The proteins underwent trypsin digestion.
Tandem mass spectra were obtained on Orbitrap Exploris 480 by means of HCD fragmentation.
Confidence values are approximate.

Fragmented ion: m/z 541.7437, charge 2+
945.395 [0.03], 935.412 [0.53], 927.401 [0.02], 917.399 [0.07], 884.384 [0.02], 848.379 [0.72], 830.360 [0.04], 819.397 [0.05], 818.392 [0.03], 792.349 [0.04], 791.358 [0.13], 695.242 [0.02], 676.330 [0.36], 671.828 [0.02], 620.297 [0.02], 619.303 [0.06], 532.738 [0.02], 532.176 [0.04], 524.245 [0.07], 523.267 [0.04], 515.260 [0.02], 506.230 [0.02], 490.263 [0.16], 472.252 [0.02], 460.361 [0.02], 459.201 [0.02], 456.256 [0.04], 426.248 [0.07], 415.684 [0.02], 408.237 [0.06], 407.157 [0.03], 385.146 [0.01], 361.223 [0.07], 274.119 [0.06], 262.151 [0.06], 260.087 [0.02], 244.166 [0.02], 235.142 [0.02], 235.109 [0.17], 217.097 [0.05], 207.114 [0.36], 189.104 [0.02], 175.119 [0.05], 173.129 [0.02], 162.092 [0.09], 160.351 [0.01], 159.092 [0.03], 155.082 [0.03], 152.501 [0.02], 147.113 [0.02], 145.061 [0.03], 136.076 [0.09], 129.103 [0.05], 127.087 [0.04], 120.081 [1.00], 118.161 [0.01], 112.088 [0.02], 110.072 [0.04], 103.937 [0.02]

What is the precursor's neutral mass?
Take the m/z, subtract 1.00728, multiply what remains by 2, and you get 1081.473 Da.

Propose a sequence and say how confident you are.
FSGDGEEVSR (near certain)

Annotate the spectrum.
[(175.119, "y1"), (262.151, "y2"), (361.223, "y3"), (490.263, "y4"), (619.303, "y5"), (676.330, "y6"), (791.358, "y7"), (848.379, "y8"), (935.412, "y9"), (235.109, "b2"), (407.157, "b4"), (472.252, "y4-H2O"), (830.360, "y8-H2O"), (415.684, "y8-H2O^2+"), (917.399, "y9-H2O"), (459.201, "y9-H2O^2+"), (217.097, "b2-H2O"), (274.119, "b3-H2O"), (207.114, "a2"), (532.738, "parent-H2O^2+"), (145.061, "int SG"), (260.087, "int SGD"), (112.088, "immonium R-NH3"), (120.081, "immonium F")]

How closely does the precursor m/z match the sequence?
Referenced to the computed m/z of 541.7411, the error is +4.8 ppm.

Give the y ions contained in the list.
y1, y2, y3, y4, y5, y6, y7, y8 and y9.

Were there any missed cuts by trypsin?
Count: 0.